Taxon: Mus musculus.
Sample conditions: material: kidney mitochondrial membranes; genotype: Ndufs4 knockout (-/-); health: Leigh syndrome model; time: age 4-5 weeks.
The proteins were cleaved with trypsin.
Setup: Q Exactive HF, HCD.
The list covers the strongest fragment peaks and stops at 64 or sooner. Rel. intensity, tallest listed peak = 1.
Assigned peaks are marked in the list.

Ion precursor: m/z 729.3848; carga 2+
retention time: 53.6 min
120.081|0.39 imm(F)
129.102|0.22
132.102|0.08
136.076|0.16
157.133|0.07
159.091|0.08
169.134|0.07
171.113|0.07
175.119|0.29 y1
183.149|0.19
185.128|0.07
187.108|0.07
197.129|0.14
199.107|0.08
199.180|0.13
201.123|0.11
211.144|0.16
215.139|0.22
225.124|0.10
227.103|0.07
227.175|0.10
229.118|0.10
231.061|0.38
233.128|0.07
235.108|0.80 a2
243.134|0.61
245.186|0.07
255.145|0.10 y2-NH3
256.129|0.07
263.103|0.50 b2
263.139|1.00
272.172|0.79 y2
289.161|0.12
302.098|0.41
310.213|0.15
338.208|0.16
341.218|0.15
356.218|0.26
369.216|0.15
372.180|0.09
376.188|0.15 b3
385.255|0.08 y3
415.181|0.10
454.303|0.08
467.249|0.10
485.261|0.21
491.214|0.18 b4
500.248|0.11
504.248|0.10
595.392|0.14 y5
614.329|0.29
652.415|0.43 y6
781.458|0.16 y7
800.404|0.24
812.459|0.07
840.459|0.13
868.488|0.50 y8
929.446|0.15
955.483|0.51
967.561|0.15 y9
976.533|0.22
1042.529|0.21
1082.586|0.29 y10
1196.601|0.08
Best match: DFIDVSEGPLIPR
Confidence: 0.99
Close rivals: none close
Chemical formula: C66H104N16O21
Mass error: -0.8 ppm
Explained intensity: 37%
Bonds covered: 10 of 12
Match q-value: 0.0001
Protein match: Large ribosomal subunit protein mL39 (Mrpl39, Q9JKF7)
Residues: 256-268
Taxon: Mus musculus
Cleavage: one end was not made by the enzyme